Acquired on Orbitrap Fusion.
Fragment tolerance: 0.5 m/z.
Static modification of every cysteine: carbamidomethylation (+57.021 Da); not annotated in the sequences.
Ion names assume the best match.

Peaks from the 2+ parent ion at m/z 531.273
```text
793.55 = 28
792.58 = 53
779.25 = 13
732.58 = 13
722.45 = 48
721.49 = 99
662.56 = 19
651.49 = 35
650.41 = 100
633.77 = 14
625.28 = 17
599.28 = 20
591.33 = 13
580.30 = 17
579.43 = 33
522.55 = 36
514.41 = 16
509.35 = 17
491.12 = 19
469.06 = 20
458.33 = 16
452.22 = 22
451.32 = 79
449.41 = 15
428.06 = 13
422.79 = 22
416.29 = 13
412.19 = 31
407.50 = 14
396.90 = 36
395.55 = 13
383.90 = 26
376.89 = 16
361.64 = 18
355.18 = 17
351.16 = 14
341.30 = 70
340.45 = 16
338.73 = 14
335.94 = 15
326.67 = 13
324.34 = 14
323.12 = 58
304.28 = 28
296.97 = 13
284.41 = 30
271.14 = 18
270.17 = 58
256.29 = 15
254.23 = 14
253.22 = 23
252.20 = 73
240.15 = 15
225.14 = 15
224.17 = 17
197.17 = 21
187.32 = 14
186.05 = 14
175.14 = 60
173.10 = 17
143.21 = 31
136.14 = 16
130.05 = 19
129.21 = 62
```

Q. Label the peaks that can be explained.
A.
175.14  y1 +R
721.49  y6
197.17  b2 +[+42.0106]-PG
341.30  b4 +SG
323.12  b4-H2O
451.32  b5-H2O
256.29  a3
522.55  p-H2O²⁺
722.45  y6+i

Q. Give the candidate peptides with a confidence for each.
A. [+42.0106]-PGSGQSFLAR - fairly confident, 90%

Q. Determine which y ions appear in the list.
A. y1 and y6.